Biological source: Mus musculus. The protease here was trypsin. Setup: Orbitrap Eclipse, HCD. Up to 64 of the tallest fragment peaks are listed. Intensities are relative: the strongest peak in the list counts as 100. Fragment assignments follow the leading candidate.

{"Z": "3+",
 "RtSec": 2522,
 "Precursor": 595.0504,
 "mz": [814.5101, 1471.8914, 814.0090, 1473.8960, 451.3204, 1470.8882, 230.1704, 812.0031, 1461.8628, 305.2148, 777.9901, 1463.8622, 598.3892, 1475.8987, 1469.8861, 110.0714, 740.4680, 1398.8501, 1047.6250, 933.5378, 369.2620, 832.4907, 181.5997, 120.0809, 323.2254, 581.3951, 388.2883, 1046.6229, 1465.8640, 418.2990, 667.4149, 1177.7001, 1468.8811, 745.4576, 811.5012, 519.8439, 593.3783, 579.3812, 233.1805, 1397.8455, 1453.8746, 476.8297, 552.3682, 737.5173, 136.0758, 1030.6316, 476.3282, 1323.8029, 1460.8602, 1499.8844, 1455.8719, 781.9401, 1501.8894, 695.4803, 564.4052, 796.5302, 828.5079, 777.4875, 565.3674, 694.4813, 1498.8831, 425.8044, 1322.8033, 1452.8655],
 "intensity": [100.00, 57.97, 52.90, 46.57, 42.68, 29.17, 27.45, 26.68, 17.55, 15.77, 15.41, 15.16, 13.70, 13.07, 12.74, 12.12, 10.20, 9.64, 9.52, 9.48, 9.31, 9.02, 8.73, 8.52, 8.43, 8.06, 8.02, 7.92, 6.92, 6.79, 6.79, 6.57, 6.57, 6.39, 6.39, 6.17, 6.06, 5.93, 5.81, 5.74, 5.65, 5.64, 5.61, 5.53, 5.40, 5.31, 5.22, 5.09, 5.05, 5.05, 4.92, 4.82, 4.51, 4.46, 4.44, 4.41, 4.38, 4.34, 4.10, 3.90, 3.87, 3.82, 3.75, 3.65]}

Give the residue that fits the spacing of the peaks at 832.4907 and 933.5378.
For a gap of 101.0471, the match is threonine (T), with residue mass 101.0477.

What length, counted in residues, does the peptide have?
Length: 7 residues.

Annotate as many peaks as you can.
{"y1": 451.3204, "y2": 598.3892, "y3": 745.4576, "y4": 832.4907, "y5": 933.5378, "y6": 1046.6229, "b1": 737.5173, "b1^2": 369.2620, "b2^2": 425.8044, "b3^2": 476.3282, "b4^2": 519.8439, "b5^2": 593.3783, "immonium F": 120.0809, "whole tag": 305.2148, "b3^2 isotope": 476.8297, "y6 isotope": 1047.6250}

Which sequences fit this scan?
(tmtpro)-K(tmtpro)LTSFFK(tmtpro) (confidence 99%)

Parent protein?
Cytosolic iron-sulfur assembly component 3 (Ciao3, Q7TMW6), residues 138 to 144.

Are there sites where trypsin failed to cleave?
Uncut after K1; total 1.

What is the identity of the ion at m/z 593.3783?
m/z 593.3783, ion b5^2, the first 5 residues (KLTSF), charge 2+.